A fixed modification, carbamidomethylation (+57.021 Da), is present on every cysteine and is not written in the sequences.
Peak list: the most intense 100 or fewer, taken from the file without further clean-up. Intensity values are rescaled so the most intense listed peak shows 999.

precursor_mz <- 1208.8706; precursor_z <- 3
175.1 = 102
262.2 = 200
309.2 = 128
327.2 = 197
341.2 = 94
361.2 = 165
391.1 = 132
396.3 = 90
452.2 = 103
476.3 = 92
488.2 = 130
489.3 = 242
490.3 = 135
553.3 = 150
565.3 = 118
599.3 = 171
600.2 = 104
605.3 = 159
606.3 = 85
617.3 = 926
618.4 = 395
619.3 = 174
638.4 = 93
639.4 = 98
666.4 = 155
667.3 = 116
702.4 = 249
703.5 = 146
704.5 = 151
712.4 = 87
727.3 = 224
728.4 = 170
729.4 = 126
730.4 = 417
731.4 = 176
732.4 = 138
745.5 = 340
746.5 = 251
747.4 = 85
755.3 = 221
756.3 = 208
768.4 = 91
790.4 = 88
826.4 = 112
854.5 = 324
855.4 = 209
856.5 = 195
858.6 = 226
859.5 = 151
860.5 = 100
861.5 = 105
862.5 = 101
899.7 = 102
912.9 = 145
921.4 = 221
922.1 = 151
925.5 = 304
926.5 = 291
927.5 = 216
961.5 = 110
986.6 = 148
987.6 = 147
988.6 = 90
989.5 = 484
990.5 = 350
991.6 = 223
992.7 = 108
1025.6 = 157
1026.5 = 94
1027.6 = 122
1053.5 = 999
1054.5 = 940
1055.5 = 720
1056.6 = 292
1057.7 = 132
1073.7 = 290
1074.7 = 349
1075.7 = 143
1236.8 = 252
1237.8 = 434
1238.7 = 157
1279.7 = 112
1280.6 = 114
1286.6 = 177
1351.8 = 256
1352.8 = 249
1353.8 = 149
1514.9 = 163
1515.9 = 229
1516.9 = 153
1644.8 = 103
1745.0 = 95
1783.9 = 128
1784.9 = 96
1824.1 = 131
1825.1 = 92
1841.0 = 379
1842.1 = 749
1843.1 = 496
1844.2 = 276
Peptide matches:
  MGSM(+15.99)GNYVAQPEGGM(+15.99)EIPTQYDYSQLQQQVSR (uncertain)
  M(+15.99)GSM(+15.99)GNYVAQPEGGMEIPTQYDYSQLQQQVSR (uncertain)
  M(+15.99)GSMGNYVAQPEGGM(+15.99)EIPTQYDYSQLQQQVSR (outside chance)
Source protein: Multi-pass transmembrane protein (TGME49_219270, A0A125YRY4); Position in protein: 346-377; Protein's organism: Toxoplasma gondii; Neutral mass: 3623.590 Da
Matched peaks (first sequence):
ion	m/z
y2	262.2
y3	361.2
y4	489.3
y5	617.3
y5 isotope	618.4
y6	745.5
y7	858.6
y7 isotope	859.5
y8	986.6
a10	1027.6
y9	1073.7
y10	1236.8
y11	1351.8
y11 isotope	1352.8
y12	1514.9
y15	1841.0

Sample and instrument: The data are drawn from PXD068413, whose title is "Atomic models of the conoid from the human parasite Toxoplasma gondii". organism=Toxoplasma gondii. Proteins were digested with trypsin. Tandem mass spectra were obtained on Orbitrap Eclipse. Expect fragment mass errors of up to 0.5 m/z.